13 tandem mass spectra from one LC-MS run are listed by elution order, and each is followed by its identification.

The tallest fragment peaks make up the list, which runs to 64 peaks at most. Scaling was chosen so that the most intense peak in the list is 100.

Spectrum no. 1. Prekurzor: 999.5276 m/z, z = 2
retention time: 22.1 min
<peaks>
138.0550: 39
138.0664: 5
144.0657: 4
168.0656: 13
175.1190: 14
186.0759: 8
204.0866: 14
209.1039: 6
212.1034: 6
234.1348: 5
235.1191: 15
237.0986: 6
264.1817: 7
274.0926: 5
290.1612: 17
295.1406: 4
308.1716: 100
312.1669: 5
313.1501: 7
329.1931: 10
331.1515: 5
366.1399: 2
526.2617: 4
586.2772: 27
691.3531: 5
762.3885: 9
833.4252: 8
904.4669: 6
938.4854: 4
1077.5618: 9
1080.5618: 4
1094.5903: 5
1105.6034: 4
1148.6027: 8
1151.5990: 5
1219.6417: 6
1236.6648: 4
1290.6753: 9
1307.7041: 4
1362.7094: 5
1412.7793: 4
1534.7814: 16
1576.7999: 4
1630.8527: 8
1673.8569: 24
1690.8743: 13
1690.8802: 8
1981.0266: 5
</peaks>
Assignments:
ion	m/z
b3	308.1716
y5	586.2772
y17-NH3	1673.8569
b3-H2O	290.1612
int. HP	235.1191
y1	175.1190
y3	329.1931
y10-NH3	1077.5618
b8	762.3885
y13-NH3	1290.6753
b9	833.4252
y17	1690.8802
y11-NH3	1148.6027
int. PNT	313.1501
int. PN	212.1034
y12-NH3	1219.6417
int. AH	209.1039
b10	904.4669
y10	1094.5903
y3-NH3	312.1669
b7	691.3531
int. PNT-H2O	295.1406
y12	1236.6648
b15	1412.7793
y16-NH3	1576.7999
y13	1307.7041
int. PNTAAA	526.2617
ID: VAHPNTAAAAGPVVRPC(cam)PGR
Probability correct: 90%
Calculated mass: 1997.0377 Da
Intensity explained: 65%
Residues whose order the peaks leave open: V1-H3, P4-A7, G11-R15, P16-C17, P18-G19

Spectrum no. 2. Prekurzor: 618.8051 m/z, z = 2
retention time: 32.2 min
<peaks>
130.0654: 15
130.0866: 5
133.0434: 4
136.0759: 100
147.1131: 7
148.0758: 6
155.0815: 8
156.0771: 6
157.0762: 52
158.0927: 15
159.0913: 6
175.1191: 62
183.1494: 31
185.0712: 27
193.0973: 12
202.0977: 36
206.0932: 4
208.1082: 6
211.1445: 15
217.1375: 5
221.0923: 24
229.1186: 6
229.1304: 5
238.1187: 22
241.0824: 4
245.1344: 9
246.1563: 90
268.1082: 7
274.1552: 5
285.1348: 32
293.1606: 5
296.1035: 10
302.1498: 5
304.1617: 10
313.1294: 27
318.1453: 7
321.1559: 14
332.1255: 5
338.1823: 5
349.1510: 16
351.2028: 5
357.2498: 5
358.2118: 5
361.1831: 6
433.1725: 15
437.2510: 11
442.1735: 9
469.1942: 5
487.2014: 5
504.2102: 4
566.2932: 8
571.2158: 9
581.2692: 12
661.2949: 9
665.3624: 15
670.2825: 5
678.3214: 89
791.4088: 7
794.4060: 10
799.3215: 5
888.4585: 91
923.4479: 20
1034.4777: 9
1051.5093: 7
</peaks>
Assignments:
ion	m/z
immonium Y	136.0759
y8	888.4585
y2	246.1563
y6	678.3214
y1	175.1191
int. PL-CO	183.1494
b2	221.0923
b3	349.1510
int. PL	211.1445
y1-NH3	158.0927
int. PGYD	433.1725
a3	321.1559
a2	193.0973
y5	581.2692
y6-NH3	661.2949
int. PG	155.0815
y7	791.4088
int. PGY	318.1453
y3	361.1831
b3-NH3	332.1255
y2-NH3	229.1304
int. PGYDA	504.2102
ID: YGQPLPGYDAR
Probability correct: 99%
Calculated mass: 1235.5935 Da
Intensity explained: 58%
Residues whose order the peaks leave open: Y1-G2, G7-Y8

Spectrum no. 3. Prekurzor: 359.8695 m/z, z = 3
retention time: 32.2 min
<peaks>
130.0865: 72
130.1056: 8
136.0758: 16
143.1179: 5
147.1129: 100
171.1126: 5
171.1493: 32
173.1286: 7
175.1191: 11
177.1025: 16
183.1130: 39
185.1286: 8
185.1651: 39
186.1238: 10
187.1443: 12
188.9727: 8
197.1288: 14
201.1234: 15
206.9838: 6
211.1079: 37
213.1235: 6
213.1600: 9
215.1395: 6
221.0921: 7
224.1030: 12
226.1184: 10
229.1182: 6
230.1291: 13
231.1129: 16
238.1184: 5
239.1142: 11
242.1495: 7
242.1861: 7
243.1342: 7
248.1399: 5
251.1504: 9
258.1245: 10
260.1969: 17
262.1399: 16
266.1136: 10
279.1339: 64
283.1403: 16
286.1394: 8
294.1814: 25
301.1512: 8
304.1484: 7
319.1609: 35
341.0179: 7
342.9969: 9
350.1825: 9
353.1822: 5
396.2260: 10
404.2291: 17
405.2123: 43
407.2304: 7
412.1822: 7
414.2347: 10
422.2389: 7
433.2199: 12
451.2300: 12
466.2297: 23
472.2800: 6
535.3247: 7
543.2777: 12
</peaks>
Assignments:
ion	m/z
y1	147.1129
y1-NH3	130.0865
y3-NH3	405.2123
y2	294.1814
y3-H2O	404.2291
b3-H2O	283.1403
b5	543.2777
b4	414.2347
b4-H2O	396.2260
b3	301.1512
y3	422.2389
y4	535.3247
ID: DGKIEIQFK
Probability correct: 99%
Calculated mass: 1076.5866 Da
Intensity explained: 32%
Residues whose order the peaks leave open: D1-K3

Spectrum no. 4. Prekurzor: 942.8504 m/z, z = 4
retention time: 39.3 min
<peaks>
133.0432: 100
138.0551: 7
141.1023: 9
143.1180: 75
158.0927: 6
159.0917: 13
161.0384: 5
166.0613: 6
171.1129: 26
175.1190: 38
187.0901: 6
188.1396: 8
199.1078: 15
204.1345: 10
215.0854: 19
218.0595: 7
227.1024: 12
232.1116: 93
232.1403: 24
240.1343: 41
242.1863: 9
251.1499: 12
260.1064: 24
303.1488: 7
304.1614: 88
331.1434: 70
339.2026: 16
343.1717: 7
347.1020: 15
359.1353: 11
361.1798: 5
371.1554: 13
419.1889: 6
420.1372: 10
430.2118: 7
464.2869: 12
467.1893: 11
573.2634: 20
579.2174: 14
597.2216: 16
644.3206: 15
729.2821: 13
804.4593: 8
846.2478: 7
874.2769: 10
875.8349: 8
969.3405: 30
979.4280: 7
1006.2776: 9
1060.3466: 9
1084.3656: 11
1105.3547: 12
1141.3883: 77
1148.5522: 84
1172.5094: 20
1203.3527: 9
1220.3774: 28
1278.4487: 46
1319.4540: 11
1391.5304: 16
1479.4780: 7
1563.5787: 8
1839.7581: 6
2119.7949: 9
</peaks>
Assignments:
ion	m/z
immonium C(cam)	133.0432
int. C(cam)V-CO	232.1116
y2	304.1614
y9	1141.3883
a2	143.1180
b3	331.1434
y10	1278.4487
y1	175.1190
y7	969.3405
b2	171.1129
int. C(cam)V	260.1064
y11	1391.5304
int. C(cam)GE	347.1020
int. PT	199.1078
y4	579.2174
immonium W	159.0917
int. DPTG	371.1554
int. IH	251.1499
int. HDVD	467.1893
y8	1084.3656
int. GDW	359.1353
int. C(cam)VC(cam)	420.1372
y18	2119.7949
y13	1563.5787
a3	303.1488
b4	430.2118
int. C(cam)G	218.0595
y3	419.1889
y1-NH3	158.0927
ID: GIC(cam)VC(cam)GEC(cam)SC(cam)HDVDPTGDWGDIHGDTC(cam)EC(cam)DER
Probability correct: 90%
Calculated mass: 3767.3746 Da
Intensity explained: 64%
Residues whose order the peaks leave open: G1-I2, C5-D14, P15-W19, G20-D21, T26-E28

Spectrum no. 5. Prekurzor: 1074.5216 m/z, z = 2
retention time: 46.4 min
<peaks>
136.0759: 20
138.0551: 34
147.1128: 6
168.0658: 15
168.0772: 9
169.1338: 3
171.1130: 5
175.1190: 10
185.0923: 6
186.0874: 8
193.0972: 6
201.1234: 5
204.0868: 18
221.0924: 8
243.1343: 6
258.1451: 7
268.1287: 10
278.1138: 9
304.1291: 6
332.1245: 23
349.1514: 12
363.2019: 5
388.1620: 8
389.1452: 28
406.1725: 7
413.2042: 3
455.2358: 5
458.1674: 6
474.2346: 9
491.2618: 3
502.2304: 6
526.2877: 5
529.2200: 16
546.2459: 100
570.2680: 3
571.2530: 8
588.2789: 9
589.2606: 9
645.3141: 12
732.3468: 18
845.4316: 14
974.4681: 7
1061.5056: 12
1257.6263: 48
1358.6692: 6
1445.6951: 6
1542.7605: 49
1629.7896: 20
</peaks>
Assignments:
ion	m/z
y4	546.2459
y14	1542.7605
y11	1257.6263
b4-NH3	389.1452
b3-NH3	332.1245
y15	1629.7896
immonium Y	136.0759
y6	732.3468
y4-NH3	529.2200
y7	845.4316
y9	1061.5056
b3	349.1514
y5	645.3141
y1	175.1190
int. GYG	278.1138
b6-NH3	589.2606
b6-H2O	588.2789
b2-H2O	168.0772
b2	186.0874
b4-H2O	388.1620
int. GY	221.0924
int. GLS	258.1451
y8	974.4681
b4	406.1725
int. SP	185.0923
int. EL	243.1343
b5-NH3	502.2304
y12	1358.6692
y13	1445.6951
int. GY-CO	193.0972
int. LS	201.1234
int. GL	171.1130
int. PVSEL	526.2877
int. PVSE	413.2042
ID: QGYGLSPSTPVSELSVPC(cam)NR
Probability correct: 99%
Calculated mass: 2147.0317 Da
Intensity explained: 80%
Residues whose order the peaks leave open: Q1-G2, P10-V11, P17-N19

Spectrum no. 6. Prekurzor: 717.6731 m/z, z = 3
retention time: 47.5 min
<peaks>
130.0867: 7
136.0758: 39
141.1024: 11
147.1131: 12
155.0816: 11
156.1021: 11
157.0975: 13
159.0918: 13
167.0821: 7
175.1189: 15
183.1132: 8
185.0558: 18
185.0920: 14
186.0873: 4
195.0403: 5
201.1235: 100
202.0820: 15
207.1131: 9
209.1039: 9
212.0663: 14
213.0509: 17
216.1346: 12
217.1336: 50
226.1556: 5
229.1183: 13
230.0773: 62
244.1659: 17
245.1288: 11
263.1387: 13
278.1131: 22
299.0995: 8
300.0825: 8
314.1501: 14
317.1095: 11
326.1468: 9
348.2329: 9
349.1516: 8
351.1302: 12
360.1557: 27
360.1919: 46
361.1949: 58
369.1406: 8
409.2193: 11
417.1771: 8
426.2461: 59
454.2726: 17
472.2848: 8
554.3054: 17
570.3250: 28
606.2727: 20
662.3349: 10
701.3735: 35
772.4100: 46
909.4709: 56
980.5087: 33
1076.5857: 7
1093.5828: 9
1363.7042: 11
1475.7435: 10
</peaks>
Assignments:
ion	m/z
b2	230.0773
y4	426.2461
y8	909.4709
y7	772.4100
y6	701.3735
y9	980.5087
int. PFD	360.1557
y5	554.3054
b2-NH3	213.0509
a2	202.0820
y1	175.1189
b2-H2O	212.0663
b3	317.1095
y4-NH3	409.2193
y15	1475.7435
y10	1093.5828
int. PGGN	326.1468
b3-H2O	299.0995
int. PFDG	417.1771
b3-NH3	300.0825
ID: DNSPFDGPGGNLAHAFQPGPR
Probability correct: 99%
Calculated mass: 2149.9930 Da
Intensity explained: 41%
Residues whose order the peaks leave open: D1-N2, P4-D6, G7-N11, P18-P20

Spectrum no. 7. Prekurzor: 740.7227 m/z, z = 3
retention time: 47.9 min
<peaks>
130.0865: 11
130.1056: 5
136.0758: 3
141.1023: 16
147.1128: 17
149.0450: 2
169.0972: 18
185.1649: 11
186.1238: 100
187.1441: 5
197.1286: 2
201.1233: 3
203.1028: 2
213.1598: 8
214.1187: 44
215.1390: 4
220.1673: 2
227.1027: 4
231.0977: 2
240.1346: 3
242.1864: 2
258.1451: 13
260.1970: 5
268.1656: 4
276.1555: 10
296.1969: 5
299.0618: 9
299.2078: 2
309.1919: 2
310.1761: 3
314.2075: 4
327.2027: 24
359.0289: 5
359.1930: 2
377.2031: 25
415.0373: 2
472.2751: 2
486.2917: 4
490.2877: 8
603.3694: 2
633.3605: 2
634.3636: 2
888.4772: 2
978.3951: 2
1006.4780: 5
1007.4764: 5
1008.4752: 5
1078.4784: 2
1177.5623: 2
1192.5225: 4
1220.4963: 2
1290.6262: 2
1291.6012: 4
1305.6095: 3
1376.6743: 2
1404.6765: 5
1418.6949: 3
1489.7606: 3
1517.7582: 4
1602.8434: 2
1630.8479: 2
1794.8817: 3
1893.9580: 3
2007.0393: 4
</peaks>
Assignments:
ion	m/z
a2	186.1238
b2	214.1187
y3	377.2031
b3	327.2027
y1	147.1128
y2-H2O	258.1451
y1-NH3	130.0865
int. VL-CO	185.1649
y2	276.1555
y4	490.2877
int. VL	213.1598
int. TL-CO	187.1441
int. LVT-H2O	296.1969
int. TL	215.1390
int. LVT	314.2075
y17	2007.0393
y15	1794.8817
int. VT	201.1233
y16	1893.9580
immonium Y	136.0758
b3-NH3	310.1761
b3-H2O	309.1919
y4-H2O	472.2751
int. TE	231.0977
y5	603.3694
int. TL-H2O	197.1286
y3-H2O	359.1930
a3	299.2078
int. TE-CO	203.1028
y8	888.4772
ID: NVLVTLYERDEGNNLLTEK
Probability correct: 99%
Calculated mass: 2219.1434 Da
Intensity explained: 70%
Residues whose order the peaks leave open: N1-V2, T5-E11, G12-N14

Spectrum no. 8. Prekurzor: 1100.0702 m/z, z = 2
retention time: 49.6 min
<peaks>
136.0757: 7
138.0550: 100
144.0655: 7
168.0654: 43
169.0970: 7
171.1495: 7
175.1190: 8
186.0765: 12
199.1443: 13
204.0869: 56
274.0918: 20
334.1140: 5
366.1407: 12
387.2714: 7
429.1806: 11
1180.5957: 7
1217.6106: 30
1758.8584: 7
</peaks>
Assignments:
ion	m/z
y11	1217.6106
b2	199.1443
int. EPAM	429.1806
y1	175.1190
a2	171.1495
y16	1758.8584
y3	387.2714
ID: VVLEPAMEIPSQTQSSDVIR
Probability correct: 90%
Calculated mass: 2198.1253 Da
Intensity explained: 23%
Residues whose order the peaks leave open: L3-E4, P5-I9, P10-D17, V18-I19

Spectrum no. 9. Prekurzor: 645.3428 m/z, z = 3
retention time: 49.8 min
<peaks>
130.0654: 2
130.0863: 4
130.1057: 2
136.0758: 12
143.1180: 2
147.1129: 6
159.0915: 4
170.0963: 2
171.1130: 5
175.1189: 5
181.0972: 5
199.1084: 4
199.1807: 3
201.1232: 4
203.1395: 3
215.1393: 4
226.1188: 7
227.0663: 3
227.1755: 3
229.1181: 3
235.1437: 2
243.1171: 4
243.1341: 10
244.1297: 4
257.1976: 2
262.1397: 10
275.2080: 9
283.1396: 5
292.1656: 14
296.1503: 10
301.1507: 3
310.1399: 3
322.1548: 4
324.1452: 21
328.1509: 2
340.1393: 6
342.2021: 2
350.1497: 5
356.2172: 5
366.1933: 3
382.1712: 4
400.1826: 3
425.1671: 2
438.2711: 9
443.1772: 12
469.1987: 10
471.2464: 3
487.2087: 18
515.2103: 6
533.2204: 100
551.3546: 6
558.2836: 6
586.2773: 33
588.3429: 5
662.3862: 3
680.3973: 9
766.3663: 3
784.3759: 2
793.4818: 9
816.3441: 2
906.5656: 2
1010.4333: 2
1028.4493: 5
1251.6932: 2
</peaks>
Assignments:
ion	m/z
b4	586.2773
b2	324.1452
b3	487.2087
immonium Y	136.0758
int. PTED	443.1772
a2	296.1503
b3-H2O	469.1987
y2	275.2080
y5	680.3973
y3	438.2711
y6	793.4818
y1	147.1129
a4	558.2836
y4	551.3546
int. LLE	356.2172
b8	1028.4493
y1-NH3	130.0863
immonium W	159.0915
int. EDLL	471.2464
int. PTE-H2O	310.1399
y5-H2O	662.3862
b6-H2O	766.3663
y7	906.5656
b8-H2O	1010.4333
int. PTE	328.1509
y2-H2O	257.1976
y10	1251.6932
int. DLL	342.2021
b6	784.3759
ID: HWYVPTEDLLEIYKK
Probability correct: 99%
Calculated mass: 1932.9985 Da
Intensity explained: 46%
Residues whose order the peaks leave open: H1-W2, E7-D8

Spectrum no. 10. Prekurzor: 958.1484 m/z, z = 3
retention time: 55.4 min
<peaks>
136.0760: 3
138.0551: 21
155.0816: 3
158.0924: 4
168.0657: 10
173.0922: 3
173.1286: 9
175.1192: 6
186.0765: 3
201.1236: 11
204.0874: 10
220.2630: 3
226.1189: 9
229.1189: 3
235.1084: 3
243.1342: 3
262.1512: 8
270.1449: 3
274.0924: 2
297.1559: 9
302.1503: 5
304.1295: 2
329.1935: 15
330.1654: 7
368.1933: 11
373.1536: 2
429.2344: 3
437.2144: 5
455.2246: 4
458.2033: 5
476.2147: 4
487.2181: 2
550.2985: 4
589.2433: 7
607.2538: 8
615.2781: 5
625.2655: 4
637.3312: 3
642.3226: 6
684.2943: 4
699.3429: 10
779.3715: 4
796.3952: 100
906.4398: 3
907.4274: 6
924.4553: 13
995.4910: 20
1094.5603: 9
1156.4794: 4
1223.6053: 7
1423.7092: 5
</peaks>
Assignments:
ion	m/z
y8	796.3952
y10	995.4910
y3	329.1935
y9	924.4553
int. SI	201.1236
int. PQAA	368.1933
y7	699.3429
int. SI-CO	173.1286
int. PQA	297.1559
int. PQ	226.1189
y11	1094.5603
b6-H2O	607.2538
y12	1223.6053
int. SLE	330.1654
y1	175.1192
y6	642.3226
y9-NH3	907.4274
y14	1423.7092
b3-H2O	302.1503
y8-NH3	779.3715
b5-H2O	476.2147
b6	625.2655
int. PQAAS	455.2246
y1-NH3	158.0924
int. VSLE	429.2344
y9-H2O	906.4398
int. LE	243.1342
b2	173.0922
b2-H2O	155.0816
int. EV	229.1189
int. FS	235.1084
ID: ATFSSMPQAASISAVSLEVAQPGPSEGPR
Probability correct: 90%
Calculated mass: 2871.4073 Da
Intensity explained: 75%
Residues whose order the peaks leave open: A1-T2, F3-M6, P7-V15, S16-L17, P24-E26, G27-P28

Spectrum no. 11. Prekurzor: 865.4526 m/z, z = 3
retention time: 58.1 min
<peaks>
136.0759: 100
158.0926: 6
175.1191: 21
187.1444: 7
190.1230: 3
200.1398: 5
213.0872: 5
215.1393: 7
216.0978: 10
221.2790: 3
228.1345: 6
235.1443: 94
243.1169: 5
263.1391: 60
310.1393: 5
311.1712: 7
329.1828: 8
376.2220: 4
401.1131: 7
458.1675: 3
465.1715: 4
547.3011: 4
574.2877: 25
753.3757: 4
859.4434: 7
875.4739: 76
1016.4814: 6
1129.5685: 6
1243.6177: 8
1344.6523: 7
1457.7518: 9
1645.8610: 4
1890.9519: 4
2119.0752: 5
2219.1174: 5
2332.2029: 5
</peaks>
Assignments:
ion	m/z
immonium Y	136.0759
a2	235.1443
y8	875.4739
b2	263.1391
b5-NH3	574.2877
y1	175.1191
int. TN	216.0978
int. LTN	329.1828
int. LT	215.1393
int. LT-CO	187.1444
int. LTN-H2O	311.1712
precursor-H2O 3+	859.4434
int. NL	228.1345
y10-NH3	1129.5685
y1-NH3	158.0926
y20	2219.1174
int. DP	213.0872
y21	2332.2029
int. NL-CO	200.1398
y15	1645.8610
y17	1890.9519
b3	376.2220
ID: YVLTNLNMGSELLRDPSLGAQFR
Probability correct: 90%
Calculated mass: 2593.3323 Da
Intensity explained: 87%
Residues whose order the peaks leave open: Y1-V2, T4-L6, N7-M8, G9-D15, P16-F22

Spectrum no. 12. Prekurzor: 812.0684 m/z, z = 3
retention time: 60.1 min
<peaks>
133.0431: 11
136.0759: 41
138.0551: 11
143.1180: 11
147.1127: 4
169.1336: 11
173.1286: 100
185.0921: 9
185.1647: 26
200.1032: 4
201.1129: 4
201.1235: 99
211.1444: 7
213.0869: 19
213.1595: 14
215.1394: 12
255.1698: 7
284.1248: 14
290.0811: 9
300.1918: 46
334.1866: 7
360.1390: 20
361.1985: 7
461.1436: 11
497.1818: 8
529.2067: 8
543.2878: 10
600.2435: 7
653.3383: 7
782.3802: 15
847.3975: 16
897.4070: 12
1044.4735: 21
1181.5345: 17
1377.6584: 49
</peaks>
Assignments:
ion	m/z
a2	173.1286
b2	201.1235
y11	1377.6584
b3	300.1918
int. IV-CO	185.1647
y8	1044.4735
y9	1181.5345
y6	782.3802
int. IV	213.1595
y7	897.4070
immonium C(cam)	133.0431
int. C(cam)ENG	461.1436
int. C(cam)E	290.0811
int. HFDE	529.2067
y5	653.3383
int. LP	211.1444
int. PVH	334.1866
ID: SIVIAC(cam)ENGLPVHFDESFFRP
Probability correct: 90%
Calculated mass: 2433.1787 Da
Intensity explained: 68%
Residues whose order the peaks leave open: S1-I2, I4-L10, P11-V12, S17-P21

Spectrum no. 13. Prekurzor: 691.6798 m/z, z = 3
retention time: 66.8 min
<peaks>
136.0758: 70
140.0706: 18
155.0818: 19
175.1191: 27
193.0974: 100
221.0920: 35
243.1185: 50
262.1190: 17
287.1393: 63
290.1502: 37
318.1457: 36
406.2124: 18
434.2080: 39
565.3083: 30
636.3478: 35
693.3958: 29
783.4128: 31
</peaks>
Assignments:
ion	m/z
a2	193.0974
immonium Y	136.0758
int. AFA	290.1502
y6	636.3478
b2	221.0920
y7	783.4128
y5	565.3083
y1	175.1191
int. PG	155.0818
int. FN	262.1190
ID: GYEPGVNAGIFNAFATAAFR
Probability correct: 90%
Calculated mass: 2072.0116 Da
Intensity explained: 61%
Residues whose order the peaks leave open: G1-Y2, E3-A13, T16-F19

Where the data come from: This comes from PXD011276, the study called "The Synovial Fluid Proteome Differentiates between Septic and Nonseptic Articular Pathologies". Source species: Equus caballus. The sample: material: synovial fluid; health: osteoarthritis; extract: ProteoMiner low-abundance protein enrichment, on-bead tryptic digest. Proteolysis was carried out with trypsin. The spectra were recorded on Q Exactive.